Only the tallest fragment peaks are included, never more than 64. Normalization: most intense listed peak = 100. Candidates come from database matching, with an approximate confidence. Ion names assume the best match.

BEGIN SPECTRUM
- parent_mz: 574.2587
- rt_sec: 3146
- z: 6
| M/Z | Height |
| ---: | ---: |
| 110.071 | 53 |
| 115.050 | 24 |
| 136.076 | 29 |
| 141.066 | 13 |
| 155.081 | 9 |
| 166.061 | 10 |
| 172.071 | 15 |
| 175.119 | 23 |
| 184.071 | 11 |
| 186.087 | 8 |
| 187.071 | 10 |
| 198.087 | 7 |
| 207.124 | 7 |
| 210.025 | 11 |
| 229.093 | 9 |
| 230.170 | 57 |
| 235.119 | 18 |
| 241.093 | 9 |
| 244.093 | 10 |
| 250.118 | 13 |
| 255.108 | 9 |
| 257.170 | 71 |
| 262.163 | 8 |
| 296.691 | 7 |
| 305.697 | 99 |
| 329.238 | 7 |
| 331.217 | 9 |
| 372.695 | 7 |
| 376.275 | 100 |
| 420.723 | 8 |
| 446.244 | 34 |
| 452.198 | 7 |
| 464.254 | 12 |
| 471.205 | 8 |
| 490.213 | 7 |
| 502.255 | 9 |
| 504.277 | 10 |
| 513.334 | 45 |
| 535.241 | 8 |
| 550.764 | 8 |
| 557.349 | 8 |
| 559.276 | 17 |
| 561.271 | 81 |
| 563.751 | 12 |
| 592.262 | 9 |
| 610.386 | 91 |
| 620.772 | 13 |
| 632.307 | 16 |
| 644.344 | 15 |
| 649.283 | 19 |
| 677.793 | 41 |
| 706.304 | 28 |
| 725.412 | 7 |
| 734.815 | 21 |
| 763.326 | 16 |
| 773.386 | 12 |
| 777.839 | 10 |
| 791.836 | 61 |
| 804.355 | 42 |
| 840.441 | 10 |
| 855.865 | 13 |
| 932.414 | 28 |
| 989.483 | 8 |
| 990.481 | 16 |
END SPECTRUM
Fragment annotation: 376.275 y1, 513.334 y2, 257.170 y2++, 610.386 y3, 305.697 y3++, 725.412 y4, 840.441 y5, 420.723 y5++, 502.255 y6++, 559.276 y7++, 331.217 b1, 446.244 b2, 561.271 b3, 632.307 b4, 804.355 b6, 932.414 b7, 535.241 b8++, 563.751 b9++, 592.262 b10++, 620.772 b11++, 649.283 b12++, 677.793 b13++, 706.304 b14++, 734.815 b15++, 763.326 b16++, 791.836 b17++, 855.865 b19++, 550.764 y7-NH3++, 115.050 internal-GG, 172.071 internal-GGG, 186.087 internal-GGA, 187.071 internal-N[+0.9840]A, 207.124 internal-PH-CO, 229.093 internal-GGGG, 235.119 internal-PH, 244.093 internal-DQ, 110.071 imm H, 136.076 imm Y, 230.170 intact tag
Candidate peptides:
* [+229.1629]-TDN[+0.9840]AGDQHGGGGGGGGGAGAAGGGGGGENYDDPHK[+229.1629]	0.99
Modifications: a TMT 6/10/11-plex tag on the N-terminus, deamidation on N3 and a TMT 6/10/11-plex tag on K35
Molecular formula: C132[13C]8H208N44[15N]2O56
Precursor error: +1.0 ppm
Cleavages seen: 24 of 34
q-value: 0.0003
Protein match: Heterogeneous nuclear ribonucleoprotein L (HNRNPL, P14866)
Neutral mass: 3439.509 Da
Order taken from the database: G5-D6, A18-G19, A20-E28

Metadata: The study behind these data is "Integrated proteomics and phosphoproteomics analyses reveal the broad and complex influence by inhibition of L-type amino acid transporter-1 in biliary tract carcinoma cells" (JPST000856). The sample is from Homo sapiens. Sample conditions: strain: KKU-213; material: biliary tract cancer cells; extract: whole proteome. The enzyme used for digestion was trypsin. The experiment used Q Exactive as its mass spectrometer.